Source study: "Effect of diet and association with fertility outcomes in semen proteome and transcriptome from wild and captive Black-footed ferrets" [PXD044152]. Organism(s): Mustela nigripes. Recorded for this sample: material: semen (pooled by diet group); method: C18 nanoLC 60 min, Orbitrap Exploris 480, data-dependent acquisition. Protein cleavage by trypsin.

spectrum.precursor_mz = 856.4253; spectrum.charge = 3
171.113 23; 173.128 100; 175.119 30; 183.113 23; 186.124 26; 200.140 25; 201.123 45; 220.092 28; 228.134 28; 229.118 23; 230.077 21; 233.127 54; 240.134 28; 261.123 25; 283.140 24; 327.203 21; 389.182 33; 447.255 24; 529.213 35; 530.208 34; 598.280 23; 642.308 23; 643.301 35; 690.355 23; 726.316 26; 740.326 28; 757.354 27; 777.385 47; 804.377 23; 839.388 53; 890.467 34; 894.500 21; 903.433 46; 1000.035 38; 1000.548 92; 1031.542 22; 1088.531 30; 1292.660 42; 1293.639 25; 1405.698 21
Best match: AWQYIEEEILGFGKPVC(+57.02)DSLGR (confidence 90%)
Molecular formula: C116H175N29O35S
Theoretical neutral mass: 2566.2526 Da
Error: +0.6 ppm
Bond coverage: 6 of 21
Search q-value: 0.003
Order not fixed by the main ion series: A1-I9, G11-F12, P15-G21
Assignments: 175.119 -> y1, 903.433 -> y8, 1031.542 -> y9, 1088.531 -> y10, 1292.660 -> y12, 1405.698 -> y13